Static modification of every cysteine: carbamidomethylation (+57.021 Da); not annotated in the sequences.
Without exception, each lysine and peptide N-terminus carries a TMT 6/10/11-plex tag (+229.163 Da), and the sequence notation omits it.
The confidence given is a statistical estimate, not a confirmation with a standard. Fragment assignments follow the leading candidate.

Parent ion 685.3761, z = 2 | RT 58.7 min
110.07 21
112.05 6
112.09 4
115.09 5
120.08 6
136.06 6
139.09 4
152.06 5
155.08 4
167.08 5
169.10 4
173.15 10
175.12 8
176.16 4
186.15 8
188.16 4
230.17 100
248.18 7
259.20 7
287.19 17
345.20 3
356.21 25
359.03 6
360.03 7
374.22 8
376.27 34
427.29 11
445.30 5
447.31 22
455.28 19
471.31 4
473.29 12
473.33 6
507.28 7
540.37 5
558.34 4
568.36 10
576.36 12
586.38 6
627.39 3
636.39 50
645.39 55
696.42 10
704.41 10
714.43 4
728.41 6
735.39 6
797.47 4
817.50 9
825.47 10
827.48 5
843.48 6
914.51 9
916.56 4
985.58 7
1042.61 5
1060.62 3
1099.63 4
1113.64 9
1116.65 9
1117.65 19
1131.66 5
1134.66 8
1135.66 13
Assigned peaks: 376.27 [y1 +K]; 447.31 [y2 +A]; 576.36 [y3 +E]; 704.41 [y4 +Q]; 817.50 [y5 +L]; 916.56 [y6 +V]; 287.19 [b1 +G]; 558.34 [y3-H2O]; 985.58 [y7-H3PO4]; 356.21 [b2-H3PO4]; 455.28 [b3-H3PO4]; 568.36 [b4-H3PO4]; 696.42 [b5-H3PO4]; 825.47 [b6-H3PO4]; 259.20 [a1]; 636.39 [parent-H3PO4^2]; 230.17 [cleaved tag]
Likeliest peptide: GS[Phospho]VLQEAK (confident)
PTMs: phosphorylation on S2 | Error: -3.2 ppm | Intensity explained: 49% | Cleavages seen: 7 of 7 | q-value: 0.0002 | Residues the ladder does not order: none

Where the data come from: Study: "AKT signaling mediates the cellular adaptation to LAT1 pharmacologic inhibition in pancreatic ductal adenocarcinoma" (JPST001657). Taxonomy: Homo sapiens. Proteolytic enzyme: trypsin. What were the spectra measured on? Q Exactive.